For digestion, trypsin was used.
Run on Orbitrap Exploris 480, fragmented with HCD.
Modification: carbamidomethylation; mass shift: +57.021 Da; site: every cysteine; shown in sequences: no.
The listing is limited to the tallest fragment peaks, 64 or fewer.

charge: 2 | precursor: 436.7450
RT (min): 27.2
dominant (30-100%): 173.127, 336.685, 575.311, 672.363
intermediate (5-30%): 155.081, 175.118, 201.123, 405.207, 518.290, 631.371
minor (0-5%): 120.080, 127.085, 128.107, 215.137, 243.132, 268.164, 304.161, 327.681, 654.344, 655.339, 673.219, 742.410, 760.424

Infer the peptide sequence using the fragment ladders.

The precursor appears at m/z 436.7450 with charge 2+; its neutral mass is 871.475 Da.

Start at 19.018 (water plus a proton) and follow the y series from the C-terminus:
y1 175.118: +156.100 = R
y2 304.161: +129.043 = E
y3 405.207: +101.046 = T
y4 518.290: +113.083 = L/I
y5 575.311: +57.021 = G
y6 672.363: +97.052 = P
Spacing between the final y ion and MH+: 200.12 = a gap that fits L/I + S, or T + V (order open)

From these steps alone: <gap 200.12>PGLTER. Read L as L or I.

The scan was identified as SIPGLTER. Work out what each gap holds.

200.12 = SI (calculated 200.116)
The peptide's calculated mass is 871.476 Da.

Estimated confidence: very strong, 99%
Fragment matches: 175.12 y1 | 304.16 y2 | 405.21 y3 | 518.29 y4 | 575.31 y5 | 672.36 y6 | 336.69 y6++ | 201.12 b2 | 655.34 y6-NH3 | 327.68 y6-H2O++ | 173.13 a2 | 127.09 PG-CO internal | 155.08 PG internal | 215.14 LT internal | 268.16 IPG internal